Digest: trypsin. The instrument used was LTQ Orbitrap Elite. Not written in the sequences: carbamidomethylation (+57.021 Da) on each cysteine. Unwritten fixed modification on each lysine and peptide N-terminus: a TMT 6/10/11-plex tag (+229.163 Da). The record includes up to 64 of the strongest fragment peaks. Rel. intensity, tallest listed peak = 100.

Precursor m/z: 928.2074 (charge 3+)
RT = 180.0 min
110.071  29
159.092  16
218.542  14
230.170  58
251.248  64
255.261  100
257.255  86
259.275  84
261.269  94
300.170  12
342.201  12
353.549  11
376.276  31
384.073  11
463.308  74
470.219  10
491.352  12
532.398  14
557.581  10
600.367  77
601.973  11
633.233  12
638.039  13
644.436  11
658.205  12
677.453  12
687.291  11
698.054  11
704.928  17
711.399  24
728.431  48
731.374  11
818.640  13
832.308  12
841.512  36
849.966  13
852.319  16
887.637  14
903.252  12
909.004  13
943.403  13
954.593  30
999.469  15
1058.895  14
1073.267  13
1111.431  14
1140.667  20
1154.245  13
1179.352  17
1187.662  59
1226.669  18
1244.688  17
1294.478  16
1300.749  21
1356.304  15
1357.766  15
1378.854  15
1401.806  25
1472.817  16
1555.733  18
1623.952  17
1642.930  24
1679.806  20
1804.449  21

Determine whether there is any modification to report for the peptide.
The answer is no.

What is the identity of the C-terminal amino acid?
Lysine (K)

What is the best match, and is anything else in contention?
EKENIDITLQWLIQHSK
Reliability: very strong
Runners-up: none close

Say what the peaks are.
mz,ion
376.276,y1
463.308,y2
600.367,y3
728.431,y4
841.512,y5
954.593,y6
1140.667,y7
1187.662,b6
1300.749,b7
1401.806,b8
1642.930,b10
711.399,y4-NH3
342.201,int. IDI
110.071,immonium H
159.092,immonium W
230.170,tag ion

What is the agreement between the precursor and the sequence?
The theoretical m/z is 928.2072, which gives an error of +0.2 ppm.

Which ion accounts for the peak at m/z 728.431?
m/z 728.431: y4, the last 4 residues (QHSK), charge 1+.

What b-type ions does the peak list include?
b6, b7, b8 and b10.

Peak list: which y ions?
y1, y2, y3, y4, y5, y6 and y7.